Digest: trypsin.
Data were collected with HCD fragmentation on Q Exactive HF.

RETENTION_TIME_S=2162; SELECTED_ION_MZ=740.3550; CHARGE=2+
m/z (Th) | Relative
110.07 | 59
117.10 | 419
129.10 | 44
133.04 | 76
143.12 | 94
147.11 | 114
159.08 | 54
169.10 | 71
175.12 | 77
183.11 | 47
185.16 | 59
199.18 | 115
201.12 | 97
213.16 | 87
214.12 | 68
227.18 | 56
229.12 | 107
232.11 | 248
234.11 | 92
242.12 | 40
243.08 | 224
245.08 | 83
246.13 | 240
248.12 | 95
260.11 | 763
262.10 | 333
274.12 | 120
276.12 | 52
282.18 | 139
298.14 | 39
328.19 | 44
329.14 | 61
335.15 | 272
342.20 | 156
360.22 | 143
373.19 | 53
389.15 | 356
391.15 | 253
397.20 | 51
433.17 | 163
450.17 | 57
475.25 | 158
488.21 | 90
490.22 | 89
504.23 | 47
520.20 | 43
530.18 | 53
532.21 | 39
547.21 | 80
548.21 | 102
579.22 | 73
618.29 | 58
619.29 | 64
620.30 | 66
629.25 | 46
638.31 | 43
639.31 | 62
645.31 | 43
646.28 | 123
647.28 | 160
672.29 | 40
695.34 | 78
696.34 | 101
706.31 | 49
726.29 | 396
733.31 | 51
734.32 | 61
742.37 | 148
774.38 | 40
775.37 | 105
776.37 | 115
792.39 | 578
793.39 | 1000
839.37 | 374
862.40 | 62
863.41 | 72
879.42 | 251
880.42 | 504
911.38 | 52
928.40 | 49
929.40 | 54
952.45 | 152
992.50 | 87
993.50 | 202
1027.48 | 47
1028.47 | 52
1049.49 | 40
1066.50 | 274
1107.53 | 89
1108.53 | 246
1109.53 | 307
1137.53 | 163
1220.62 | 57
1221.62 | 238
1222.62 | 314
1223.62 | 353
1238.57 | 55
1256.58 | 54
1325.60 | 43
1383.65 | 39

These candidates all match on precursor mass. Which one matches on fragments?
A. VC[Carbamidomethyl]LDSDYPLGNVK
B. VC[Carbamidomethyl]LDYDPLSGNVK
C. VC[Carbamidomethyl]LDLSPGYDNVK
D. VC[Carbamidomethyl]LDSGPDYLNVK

Option C, VC[Carbamidomethyl]LDLSPGYDNVK.

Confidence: probable
Annotation:
- y(1)-H2O, 129.10
- Imm-C(cam), 133.04
- y(1), 147.11
- a(2), 232.11
- b(2), 260.11
- int LDL, 342.20
- y(3), 360.22
- b(3), 373.19
- int C[Carbamidomethyl]LD, 389.15
- int PGYD, 433.17
- y(4), 475.25
- b(4), 488.21
- int PGYDN, 547.21
- y(5)-H2O, 620.30
- y(5), 638.31
- int PGYDNV, 646.28
- y(6), 695.34
- y(7)-H2O, 774.38
- y(7)-NH3, 775.37
- y(7), 792.39
- y(8)-NH3, 862.40
- y(8), 879.42
- y(9), 992.50
- y(10), 1107.53
- y(11), 1220.62